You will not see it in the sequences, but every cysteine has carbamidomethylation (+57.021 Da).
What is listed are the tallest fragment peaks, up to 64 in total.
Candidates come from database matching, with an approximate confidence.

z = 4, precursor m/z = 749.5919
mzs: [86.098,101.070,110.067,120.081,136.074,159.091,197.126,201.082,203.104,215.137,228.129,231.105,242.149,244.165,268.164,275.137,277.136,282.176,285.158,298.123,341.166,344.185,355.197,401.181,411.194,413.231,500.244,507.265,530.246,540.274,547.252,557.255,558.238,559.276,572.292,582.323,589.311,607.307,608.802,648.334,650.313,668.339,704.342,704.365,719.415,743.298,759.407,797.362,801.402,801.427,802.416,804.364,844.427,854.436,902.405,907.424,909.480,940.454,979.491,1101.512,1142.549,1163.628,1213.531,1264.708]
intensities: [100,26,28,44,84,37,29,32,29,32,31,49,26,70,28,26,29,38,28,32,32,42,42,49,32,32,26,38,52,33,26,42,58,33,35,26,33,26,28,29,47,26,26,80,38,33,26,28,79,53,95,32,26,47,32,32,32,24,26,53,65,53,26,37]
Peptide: VNATMEDVNDWLTELYGDQPPFSEPK (prob. 60%)
Observed mass: 2994.338 Da
Ions assigned: 244.165 = y2 | 607.307 = y5 | 704.365 = y6 | 801.402 = y7 | 1101.512 = y10 | 285.158 = b3 | 355.197 = y3-H2O | 743.298 = b7-H2O | 86.098 = Imm-L/I | 101.070 = Imm-Q | 120.081 = Imm-F | 136.074 = Imm-Y | 159.091 = Imm-W

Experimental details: This sample is of Homo sapiens origin. enzyme=trypsin. The experiment used TripleTOF 5600 as its mass spectrometer.